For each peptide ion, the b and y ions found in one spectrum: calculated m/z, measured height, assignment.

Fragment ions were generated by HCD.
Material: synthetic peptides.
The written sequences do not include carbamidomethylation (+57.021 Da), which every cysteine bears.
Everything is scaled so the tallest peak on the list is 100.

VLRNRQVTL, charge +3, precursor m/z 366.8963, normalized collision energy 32
384.235, 100.0 b6(2+); 320.206, 67.0 b5(2+); 132.102, 33.0 y1
433.770, 22.0 b7(2+); 500.307, 14.0 y8(2+); 233.150, 11.0 y2
484.293, 10.0 b8(2+); 443.764, 9.0 y7(2+); 639.405, 7.0 b5
213.160, 4.0 b2; 369.261, 2.0 b3; 483.304, 2.0 b4
767.464, 2.0 b6

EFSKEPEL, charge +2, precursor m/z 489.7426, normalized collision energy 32
132.102, 100.0 y1; 358.197, 73.6 y3; 702.367, 40.6 y6
615.335, 12.1 y5; 621.288, 8.8 b5; 492.245, 7.7 b4
261.145, 6.6 y2; 487.240, 6.6 y4; 277.118, 5.5 b2
718.341, 4.4 b6; 849.435, 3.3 y7

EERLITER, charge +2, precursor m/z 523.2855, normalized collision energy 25
458.764, 100.0 y7(2+); 175.119, 42.0 y1; 304.162, 24.0 y2
394.243, 23.0 y6(2+); 871.452, 22.0 b7; 405.209, 10.0 y3
631.377, 7.0 y5; 518.293, 4.0 y4; 528.278, 4.0 b4
641.362, 4.0 b5; 415.194, 3.0 b3; 742.409, 2.0 b6

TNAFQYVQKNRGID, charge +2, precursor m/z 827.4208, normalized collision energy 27
287.135, 100.0 b3; 1092.580, 100.0 y9; 216.098, 75.0 b2
719.875, 75.0 y12(2+); 760.902, 75.0 b13(2+); 830.448, 75.0 y7
574.294, 50.0 y5; 684.357, 50.0 y11(2+); 702.389, 50.0 y6
929.516, 50.0 y8; 1220.638, 50.0 y10; 675.849, 25.0 b11(2+)

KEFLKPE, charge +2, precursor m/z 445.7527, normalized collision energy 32
245.113, 100.0 y2; 373.208, 27.3 y3; 633.361, 22.7 y5
762.403, 19.7 y6; 518.297, 15.1 b4; 646.392, 12.1 b5
258.145, 9.1 b2; 405.213, 6.1 b3; 486.292, 6.1 y4
148.060, 1.5 y1

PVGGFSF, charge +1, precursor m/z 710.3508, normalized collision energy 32
311.171, 100.0 b4; 253.118, 82.0 y2; 254.150, 74.0 b3
197.128, 69.0 b2; 458.240, 52.0 b5; 166.086, 34.0 y1
545.272, 30.0 b6; 514.230, 10.0 y5

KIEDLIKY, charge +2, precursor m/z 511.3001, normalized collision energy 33
310.176, 100.0 y2; 182.081, 70.9 y1; 712.424, 61.3 b6
599.340, 45.2 b5; 486.256, 25.8 b4; 242.186, 22.6 b2
893.498, 19.4 y7; 371.229, 12.9 b3; 423.260, 6.5 y3
651.371, 6.5 y5; 536.344, 3.2 y4

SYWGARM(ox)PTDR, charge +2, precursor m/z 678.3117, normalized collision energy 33
175.119, 100.0 y1; 488.246, 20.0 y4; 1181.504, 13.0 b10
251.103, 11.0 b2; 721.342, 10.0 b6; 494.203, 6.0 b4
290.146, 5.0 y2; 437.182, 5.0 b3; 635.282, 5.0 y5
553.264, 2.0 y9(2+); 565.241, 2.0 b5; 868.377, 1.0 b7

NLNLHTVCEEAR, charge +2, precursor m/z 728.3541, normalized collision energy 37
864.388, 100.0 y7; 228.134, 90.0 b2; 1001.447, 86.0 y8
246.156, 44.0 y2; 175.119, 41.0 y1; 763.340, 41.0 y6
342.177, 38.0 b3; 664.272, 28.0 y5; 1114.531, 23.0 y9
1228.574, 23.0 y10; 501.227, 19.0 y8(2+); 375.199, 11.0 y3
455.261, 8.0 b4; 504.241, 8.0 y4; 592.320, 7.0 b5
693.368, 4.0 b6; 557.769, 3.0 y9(2+)

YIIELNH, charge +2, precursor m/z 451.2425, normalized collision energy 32
156.077, 100.0 y1; 625.330, 97.0 y5; 270.120, 83.0 y2
383.204, 48.0 y3; 277.155, 33.0 b2; 512.246, 33.0 y4

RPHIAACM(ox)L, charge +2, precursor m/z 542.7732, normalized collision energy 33
646.378, 100.0 b6; 403.708, 82.0 b7(2+); 254.161, 76.0 b2
806.409, 73.0 b7; 575.341, 47.0 b5; 279.137, 43.0 y2
323.693, 41.0 b6(2+); 504.304, 36.0 b4; 288.174, 26.0 b5(2+)
439.168, 24.0 y3; 391.220, 22.0 b3; 477.226, 20.0 b8(2+)
953.444, 19.0 b8; 831.385, 12.0 y7; 132.102, 9.0 y1
252.656, 8.0 b4(2+); 510.205, 6.0 y4; 581.242, 6.0 y5
416.196, 3.0 y7(2+); 694.326, 2.0 y6

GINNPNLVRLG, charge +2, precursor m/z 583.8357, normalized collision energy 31
768.473, 100.0 y7; 345.224, 40.0 y3; 384.740, 33.0 y7(2+)
444.293, 31.0 y4; 882.516, 18.0 y8; 285.156, 16.0 b3
171.113, 14.0 b2; 996.559, 14.0 y9; 557.377, 12.0 y5
671.420, 12.0 y6; 399.199, 9.0 b4; 189.123, 4.0 y2
441.761, 4.0 y8(2+); 489.778, 2.0 b9(2+); 498.783, 2.0 y9(2+)
496.251, 1.0 b5; 723.378, 1.0 b7